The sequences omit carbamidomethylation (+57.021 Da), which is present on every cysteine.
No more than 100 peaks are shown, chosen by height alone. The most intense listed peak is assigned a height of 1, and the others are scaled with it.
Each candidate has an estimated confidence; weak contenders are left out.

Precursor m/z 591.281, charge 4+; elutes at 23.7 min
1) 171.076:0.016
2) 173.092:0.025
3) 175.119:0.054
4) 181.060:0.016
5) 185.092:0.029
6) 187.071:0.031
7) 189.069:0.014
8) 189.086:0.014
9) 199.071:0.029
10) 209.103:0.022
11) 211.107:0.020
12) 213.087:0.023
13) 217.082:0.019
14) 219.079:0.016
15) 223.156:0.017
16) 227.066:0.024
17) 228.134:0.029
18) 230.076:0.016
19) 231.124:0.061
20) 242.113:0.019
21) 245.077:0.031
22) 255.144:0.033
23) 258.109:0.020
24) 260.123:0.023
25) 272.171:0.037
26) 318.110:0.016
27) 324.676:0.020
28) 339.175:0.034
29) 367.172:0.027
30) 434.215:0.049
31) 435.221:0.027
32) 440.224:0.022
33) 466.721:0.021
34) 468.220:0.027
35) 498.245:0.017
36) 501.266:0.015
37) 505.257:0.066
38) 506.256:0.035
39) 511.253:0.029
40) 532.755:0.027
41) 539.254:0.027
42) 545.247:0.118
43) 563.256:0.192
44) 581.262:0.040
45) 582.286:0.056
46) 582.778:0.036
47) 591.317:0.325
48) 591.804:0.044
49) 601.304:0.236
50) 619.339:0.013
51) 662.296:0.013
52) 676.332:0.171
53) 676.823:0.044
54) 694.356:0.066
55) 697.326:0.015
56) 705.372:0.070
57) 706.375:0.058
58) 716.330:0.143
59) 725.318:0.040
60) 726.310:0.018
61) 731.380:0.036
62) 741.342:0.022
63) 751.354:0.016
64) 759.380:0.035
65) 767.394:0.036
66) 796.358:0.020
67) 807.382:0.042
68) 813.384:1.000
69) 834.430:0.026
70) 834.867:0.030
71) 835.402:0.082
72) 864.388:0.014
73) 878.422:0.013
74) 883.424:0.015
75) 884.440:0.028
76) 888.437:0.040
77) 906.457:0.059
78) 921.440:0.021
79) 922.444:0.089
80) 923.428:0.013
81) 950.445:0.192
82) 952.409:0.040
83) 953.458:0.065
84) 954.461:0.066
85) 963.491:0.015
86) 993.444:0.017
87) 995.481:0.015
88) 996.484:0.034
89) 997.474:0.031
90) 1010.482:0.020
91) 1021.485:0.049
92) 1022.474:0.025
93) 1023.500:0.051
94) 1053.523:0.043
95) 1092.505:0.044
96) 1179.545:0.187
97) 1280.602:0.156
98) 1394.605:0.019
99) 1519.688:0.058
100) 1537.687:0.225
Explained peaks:
ion	m/z
y1	175.119
y2	272.171
y6	601.304
y7	716.330
y8	813.384
y9	950.445
y10	1021.485
y10^2	511.253
y11	1092.505
y12	1179.545
y13	1280.602
y14^2	676.332
y16	1537.687
y17^2	834.867
b2	245.077
b5	581.262
b6	694.356
y2-NH3	255.144
y4-NH3	440.224
y8-NH3	796.358
y9-H2O^2	466.721
y16-H2O	1519.688
b2-H2O	227.066
b5-H2O	563.256
b7-H2O	807.382
b8-H2O	864.388
b9-H2O	993.444
b10-H2O^2	532.755
b13-H2O^2	662.296
a2	217.082
int(TS-H2O)	171.076
int(AT)	173.092
int(PD-CO)	185.092
int(DA)	187.071
int(MG)	189.069
int(TS)	189.086
int(AH)	209.103
int(PD)	213.087
int(ATS-H2O)	242.113
int(GEA)	258.109
int(ATS)	260.123
int(MGE)	318.110
int(SAAH)	367.172
Top candidate: EDAKHIMGEATSAAHPDGSANPR
How sure: 90%
PTMs: none | Elemental formula: C96H152N32O36S | Monoisotopic mass: 2361.0768 Da | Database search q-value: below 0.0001 | From protein: DNA ligase (SMACR_00082, A0A8S8ZKB7) | Protein positions: 219-241 | Observed mass: 2361.095 Da | Stretches of unproven order: E1-D2, A3-H5, G8-E9, G18-N21

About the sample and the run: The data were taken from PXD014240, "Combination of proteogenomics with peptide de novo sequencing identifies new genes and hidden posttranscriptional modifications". Sample from Sordaria macrospora. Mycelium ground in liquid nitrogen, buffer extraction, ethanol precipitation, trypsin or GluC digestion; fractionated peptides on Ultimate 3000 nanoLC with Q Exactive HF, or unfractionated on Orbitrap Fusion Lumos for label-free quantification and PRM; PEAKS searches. Sample conditions: strain: R19027 (wild type); genotype: wild type; genome: PRJNA391581; material: mycelium; time: 7 days; medium: BMM liquid medium; method: trypsin digestion, pH 8. Proteins were digested with trypsin.